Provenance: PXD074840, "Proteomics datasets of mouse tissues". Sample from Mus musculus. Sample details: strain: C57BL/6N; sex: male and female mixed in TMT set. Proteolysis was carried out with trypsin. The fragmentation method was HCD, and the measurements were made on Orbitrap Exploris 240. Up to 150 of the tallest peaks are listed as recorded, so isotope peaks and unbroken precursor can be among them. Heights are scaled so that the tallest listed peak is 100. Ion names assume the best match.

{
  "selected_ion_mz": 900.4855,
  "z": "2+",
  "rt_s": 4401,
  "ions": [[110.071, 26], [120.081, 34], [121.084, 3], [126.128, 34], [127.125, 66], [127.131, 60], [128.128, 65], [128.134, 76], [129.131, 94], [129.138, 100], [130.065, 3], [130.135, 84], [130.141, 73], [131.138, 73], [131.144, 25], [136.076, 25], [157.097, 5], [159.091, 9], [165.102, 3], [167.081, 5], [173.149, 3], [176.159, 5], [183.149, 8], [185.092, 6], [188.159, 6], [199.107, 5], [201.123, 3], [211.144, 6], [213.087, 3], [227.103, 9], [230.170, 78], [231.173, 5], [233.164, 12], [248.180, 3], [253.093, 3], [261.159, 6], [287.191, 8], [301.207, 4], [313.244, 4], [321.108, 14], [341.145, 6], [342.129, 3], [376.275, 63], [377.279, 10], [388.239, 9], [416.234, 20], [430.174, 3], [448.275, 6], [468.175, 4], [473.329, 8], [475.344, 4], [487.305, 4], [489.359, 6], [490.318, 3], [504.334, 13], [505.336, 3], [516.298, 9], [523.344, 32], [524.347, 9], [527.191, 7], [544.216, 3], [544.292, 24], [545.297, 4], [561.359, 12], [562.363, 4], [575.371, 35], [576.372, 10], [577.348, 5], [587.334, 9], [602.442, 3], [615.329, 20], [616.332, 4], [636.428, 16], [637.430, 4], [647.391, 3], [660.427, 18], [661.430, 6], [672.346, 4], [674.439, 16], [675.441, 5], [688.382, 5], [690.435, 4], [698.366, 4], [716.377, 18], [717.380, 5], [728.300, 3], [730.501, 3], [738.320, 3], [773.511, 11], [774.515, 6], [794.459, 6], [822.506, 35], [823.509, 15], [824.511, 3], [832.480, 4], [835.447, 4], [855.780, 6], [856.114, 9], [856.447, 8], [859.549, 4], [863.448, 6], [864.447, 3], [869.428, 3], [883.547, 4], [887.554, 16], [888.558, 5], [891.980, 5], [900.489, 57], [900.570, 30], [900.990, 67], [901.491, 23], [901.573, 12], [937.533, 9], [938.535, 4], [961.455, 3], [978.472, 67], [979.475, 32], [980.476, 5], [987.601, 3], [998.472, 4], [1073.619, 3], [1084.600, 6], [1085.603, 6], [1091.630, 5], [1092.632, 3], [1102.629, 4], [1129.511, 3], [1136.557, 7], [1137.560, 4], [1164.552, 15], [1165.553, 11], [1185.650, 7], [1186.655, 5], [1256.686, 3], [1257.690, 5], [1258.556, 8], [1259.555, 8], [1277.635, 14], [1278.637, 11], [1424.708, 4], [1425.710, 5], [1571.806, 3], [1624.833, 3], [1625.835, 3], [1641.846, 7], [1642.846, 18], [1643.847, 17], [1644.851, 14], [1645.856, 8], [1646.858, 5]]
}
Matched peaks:
120.081 → F immonium
121.084 → F immonium 13C
126.128 → reporter ion
127.125 → reporter ion
127.131 → reporter ion
128.128 → reporter ion
128.134 → reporter ion
129.131 → reporter ion
129.138 → reporter ion
130.135 → reporter ion
130.141 → reporter ion
131.138 → reporter ion
131.144 → reporter ion
159.091 → W immonium
230.170 → cleaved tag
231.173 → cleaved tag 13C
233.164 → internal LF-CO
261.159 → internal LF
287.191 → b1
376.275 → y1
377.279 → y1 13C
388.239 → a2
416.234 → b2
505.336 → y2-H2O
516.298 → a3
523.344 → y2
524.347 → y2 13C
544.292 → b3
545.297 → b3 13C
587.334 → a4
615.329 → b4
616.332 → b4 13C
636.428 → y3
637.430 → y3 13C
688.382 → a5
698.366 → b5-H2O
716.377 → b5
717.380 → b5 13C
822.506 → y4
823.509 → y4 13C
824.511 → y4 13C2
835.447 → a6
863.448 → b6
864.447 → b6 13C
891.980 → precursor-NH3²⁺
900.489 → precursor²⁺
900.990 → precursor²⁺ 13C
901.491 → precursor²⁺ 13C2
937.533 → y5
938.535 → y5 13C
978.472 → b7
979.475 → b7 13C
980.476 → b7 13C2
1084.600 → y6
1085.603 → y6 13C
1136.557 → a8
1137.560 → a8 13C
1164.552 → b8
1165.553 → b8 13C
1185.650 → y7
1186.655 → y7 13C
1256.686 → y8
1257.690 → y8 13C
1277.635 → b9
1278.637 → b9 13C
1424.708 → b10
1425.710 → b10 13C
Interpretation: (tmt)-GEQATFDWLFK(tmt)
Confidence: 90%
Other contenders: none
Modified residues: a TMT 6/10/11-plex tag on the N-terminus and a TMT 6/10/11-plex tag on K11; Monoisotopic mass: 1798.9660 Da; Explained intensity: 73%; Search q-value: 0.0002; Order not fixed by the main ion series: none
Apparently also in the isolation window: (tmt)-AFIVLNPEFLSHDQEQLIK(tmt), charge 3, m/z 900.51; its peaks: b2 448.275, y2 489.359, b3 561.359, y3 602.442, b4 660.427, y4 730.501, b5 773.511, y5 859.549, b6 887.554, y6 987.601, y7 1102.629